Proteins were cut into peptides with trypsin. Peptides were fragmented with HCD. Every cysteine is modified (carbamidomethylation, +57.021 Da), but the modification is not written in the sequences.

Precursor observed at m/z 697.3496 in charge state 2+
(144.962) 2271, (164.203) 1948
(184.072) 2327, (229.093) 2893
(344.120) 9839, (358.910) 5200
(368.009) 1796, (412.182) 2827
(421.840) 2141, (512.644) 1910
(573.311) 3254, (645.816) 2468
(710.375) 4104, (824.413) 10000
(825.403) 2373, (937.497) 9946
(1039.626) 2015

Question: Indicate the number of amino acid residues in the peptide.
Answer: Its length is 12 residues.

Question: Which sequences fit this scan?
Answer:
  NNDIINHNINGR (high)

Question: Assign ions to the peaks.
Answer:
b2 229.09
b3 344.12
y5 573.31
y6 710.38
y7 824.41
y8 937.50

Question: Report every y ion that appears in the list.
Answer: y5, y6, y7 and y8.